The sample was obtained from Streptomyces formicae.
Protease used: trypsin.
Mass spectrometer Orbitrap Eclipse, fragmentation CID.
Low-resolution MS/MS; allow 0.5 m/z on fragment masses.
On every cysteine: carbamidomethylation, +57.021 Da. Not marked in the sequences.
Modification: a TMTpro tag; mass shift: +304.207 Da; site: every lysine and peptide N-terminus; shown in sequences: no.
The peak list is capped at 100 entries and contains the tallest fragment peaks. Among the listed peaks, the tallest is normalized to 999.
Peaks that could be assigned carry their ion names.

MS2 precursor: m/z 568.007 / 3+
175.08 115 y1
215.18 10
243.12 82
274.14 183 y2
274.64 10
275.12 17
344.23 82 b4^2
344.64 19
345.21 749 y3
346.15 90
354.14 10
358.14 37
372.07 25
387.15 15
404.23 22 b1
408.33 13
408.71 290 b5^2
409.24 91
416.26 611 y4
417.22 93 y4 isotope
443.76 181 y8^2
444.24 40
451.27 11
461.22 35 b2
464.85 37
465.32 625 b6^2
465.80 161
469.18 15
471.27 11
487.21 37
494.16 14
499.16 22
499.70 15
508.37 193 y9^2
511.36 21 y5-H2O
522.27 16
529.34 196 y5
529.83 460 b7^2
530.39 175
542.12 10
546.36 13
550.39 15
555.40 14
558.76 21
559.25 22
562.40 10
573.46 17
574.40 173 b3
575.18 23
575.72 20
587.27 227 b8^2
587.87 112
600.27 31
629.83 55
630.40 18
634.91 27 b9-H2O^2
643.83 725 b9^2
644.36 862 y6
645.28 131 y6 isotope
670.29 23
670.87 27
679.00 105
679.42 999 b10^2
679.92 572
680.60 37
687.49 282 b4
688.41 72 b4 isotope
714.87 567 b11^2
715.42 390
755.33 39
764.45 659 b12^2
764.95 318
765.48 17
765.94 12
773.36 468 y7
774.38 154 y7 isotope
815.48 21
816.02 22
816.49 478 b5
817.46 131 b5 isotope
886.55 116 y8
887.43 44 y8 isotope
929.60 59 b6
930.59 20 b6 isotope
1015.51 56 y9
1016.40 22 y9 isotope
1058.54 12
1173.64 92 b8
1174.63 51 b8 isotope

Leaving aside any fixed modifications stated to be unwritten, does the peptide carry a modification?
No.

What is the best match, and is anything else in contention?
VGLIELEDIAAVR (99%)

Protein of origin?
Prolyl oligopeptidase family serine peptidase (J4032_01710, A0ABY3WCU8), residues 456 to 468; it is shared, with other genes numbering 1.

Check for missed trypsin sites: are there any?
Missed cleavages: none.

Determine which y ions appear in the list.
y1, y2, y3, y4, y5, y6, y7, y8 and y9.